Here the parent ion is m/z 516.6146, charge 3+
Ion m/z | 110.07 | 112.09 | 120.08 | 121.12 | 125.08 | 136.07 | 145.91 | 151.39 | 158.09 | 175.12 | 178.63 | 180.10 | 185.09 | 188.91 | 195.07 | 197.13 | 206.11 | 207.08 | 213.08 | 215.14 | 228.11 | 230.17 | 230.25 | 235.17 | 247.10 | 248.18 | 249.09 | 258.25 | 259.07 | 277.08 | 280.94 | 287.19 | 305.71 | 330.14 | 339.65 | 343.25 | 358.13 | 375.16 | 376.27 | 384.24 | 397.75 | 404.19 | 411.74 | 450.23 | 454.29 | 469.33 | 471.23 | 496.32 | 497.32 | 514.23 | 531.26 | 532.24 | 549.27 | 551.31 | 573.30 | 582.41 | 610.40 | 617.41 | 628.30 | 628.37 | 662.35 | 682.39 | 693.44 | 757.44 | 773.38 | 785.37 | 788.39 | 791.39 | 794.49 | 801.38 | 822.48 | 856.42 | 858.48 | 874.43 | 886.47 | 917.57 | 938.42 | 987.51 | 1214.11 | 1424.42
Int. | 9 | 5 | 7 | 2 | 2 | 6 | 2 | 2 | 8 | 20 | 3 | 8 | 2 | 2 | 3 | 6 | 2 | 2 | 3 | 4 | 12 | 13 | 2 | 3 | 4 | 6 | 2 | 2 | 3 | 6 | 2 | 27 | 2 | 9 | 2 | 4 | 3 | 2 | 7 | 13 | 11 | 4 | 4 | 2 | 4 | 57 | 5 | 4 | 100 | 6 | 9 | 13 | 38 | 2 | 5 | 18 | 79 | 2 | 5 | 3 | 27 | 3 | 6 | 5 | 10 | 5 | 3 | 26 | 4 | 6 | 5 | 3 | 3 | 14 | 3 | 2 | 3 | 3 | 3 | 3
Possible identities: {"(+229.16)-GPILM(+15.99)ELQT(-18.01)YR": "90%"}
Modifications: a TMT 6/10/11-plex tag on the N-terminus, oxidation on M5 and dehydration on T9 | Chemical formula: C67[13C]4H115N16[15N]O19S | Calculated monoisotopic mass: 1546.8380 Da | Bonds covered: 8 of 10 | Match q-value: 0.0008 | Source protein: Pyruvate dehydrogenase E1 component subunit alpha, somatic form, mitochondrial (Pdha1, P35486) | Protein positions: 278-288 | Observed mass: 1546.822 Da | Order not shown by the fragments: Q8-Y10
Labelled peaks: {"y1": 175.12, "y4": 549.27, "y5": 662.35, "y6": 791.39, "y7": 938.42, "b1": 287.19, "b2": 384.24, "b3": 497.32, "b4": 610.40, "b5": 757.44, "b6": 886.47, "y1-NH3": 158.09, "y3-NH3": 404.19, "y4-H2O": 531.26, "y4-NH3": 532.24, "y6-H2O": 773.38, "y7-CH4SO": 874.43, "y8-CH4SO": 987.51, "b5-CH4SO": 693.44, "b6-CH4SO": 822.48, "a3": 469.33, "a4": 582.41, "a6": 858.48, "int(T(-18.01)Y)": 247.10, "int(M(+15.99)E-CO)": 249.09, "int(M(+15.99)E-H2O)": 259.07, "int(M(+15.99)E)": 277.08, "int(QT(-18.01)Y)": 375.16, "imm R-NH3": 112.09, "imm Y": 136.07, "cleaved tag": 230.17}

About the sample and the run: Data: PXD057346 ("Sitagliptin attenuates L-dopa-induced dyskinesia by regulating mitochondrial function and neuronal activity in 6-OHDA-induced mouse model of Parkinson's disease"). The sample under study is from Mus musculus. The sample: run type: fraction series; material: striatum; mixed conditions: vehicle + L-dopa and sitagliptin + L-dopa; fraction: fraction 07. The peptides result from digestion with trypsin. Run on Orbitrap Exploris 240, fragmented with HCD.